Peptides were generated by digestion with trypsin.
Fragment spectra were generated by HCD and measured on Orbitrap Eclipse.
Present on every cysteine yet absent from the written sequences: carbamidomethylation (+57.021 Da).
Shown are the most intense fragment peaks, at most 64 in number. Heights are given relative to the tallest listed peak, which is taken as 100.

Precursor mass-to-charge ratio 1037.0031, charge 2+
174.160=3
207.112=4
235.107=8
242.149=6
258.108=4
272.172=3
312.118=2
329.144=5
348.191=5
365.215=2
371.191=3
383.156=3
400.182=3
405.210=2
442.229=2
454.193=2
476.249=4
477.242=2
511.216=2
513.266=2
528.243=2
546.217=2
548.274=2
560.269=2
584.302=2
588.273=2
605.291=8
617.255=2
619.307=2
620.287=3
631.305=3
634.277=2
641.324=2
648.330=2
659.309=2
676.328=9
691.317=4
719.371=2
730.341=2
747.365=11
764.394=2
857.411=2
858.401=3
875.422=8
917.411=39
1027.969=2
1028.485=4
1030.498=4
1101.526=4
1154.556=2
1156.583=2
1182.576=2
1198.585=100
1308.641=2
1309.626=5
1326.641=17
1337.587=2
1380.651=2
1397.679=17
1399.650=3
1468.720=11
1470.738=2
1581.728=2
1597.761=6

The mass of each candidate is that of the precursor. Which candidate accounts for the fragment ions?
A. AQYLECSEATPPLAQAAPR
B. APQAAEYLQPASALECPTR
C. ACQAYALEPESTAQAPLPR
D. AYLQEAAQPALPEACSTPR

AYLQEAAQPALPEACSTPR, labeled D. Series b and y, matched ions: 5 for A, 1 for B, 2 for C and 17 for D.

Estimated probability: 0.99
Peak annotations: y11 1198.585, y8 917.411, y12 1326.641, y13 1397.679, y14 1468.720, b7 747.365, b6 676.328, b2 235.107, b5 605.291, b8 875.422, internal LQ 242.149, y15 1597.761, internal QEA 329.144, y12-NH3 1309.626, b3 348.191, y9 1030.498, y6 691.317, internal QE 258.108, b4 476.249, precursor-NH3 2+ 1028.485, y10 1101.526, a2 207.112, y2 272.172, internal QEAA 400.182, internal LQE 371.191, b8-NH3 858.401, internal YLQ 405.210, a7 719.371, b7-NH3 730.341, a6 648.330, internal LQEA 442.229, b8-H2O 857.411, y12-H2O 1308.641, y13-NH3 1380.651